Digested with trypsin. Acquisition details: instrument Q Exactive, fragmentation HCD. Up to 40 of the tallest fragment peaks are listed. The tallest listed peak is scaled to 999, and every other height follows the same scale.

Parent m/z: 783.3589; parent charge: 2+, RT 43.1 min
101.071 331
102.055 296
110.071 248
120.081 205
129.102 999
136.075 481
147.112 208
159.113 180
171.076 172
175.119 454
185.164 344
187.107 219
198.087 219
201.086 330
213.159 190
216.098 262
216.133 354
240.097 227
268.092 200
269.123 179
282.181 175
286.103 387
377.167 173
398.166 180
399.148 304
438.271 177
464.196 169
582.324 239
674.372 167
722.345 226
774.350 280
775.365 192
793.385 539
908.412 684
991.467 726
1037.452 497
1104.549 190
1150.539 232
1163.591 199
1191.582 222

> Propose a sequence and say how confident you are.
QSAELEN[Deamidated]AMTSVER [confident, 99%]

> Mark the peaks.
101.071 -> a1, 102.055 -> immonium E, 175.119 -> y1, 198.087 -> b2-H2O, 216.098 -> b2, 269.123 -> b3-H2O, 398.166 -> b4-H2O, 399.148 -> b4-NH3, 722.345 -> y6, 774.350 -> prec-H2O++, 793.385 -> y7, 908.412 -> y8, 1037.452 -> y9, 1150.539 -> y10

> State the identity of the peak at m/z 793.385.
The ion observed at m/z 793.385 is y7. It represents the last 7 residues (AMTSVER), charge 1+.

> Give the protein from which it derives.
Uncharacterized protein, isoform C (CG10441, X2JAE9), residues 911 to 924 (shared; other genes: 1).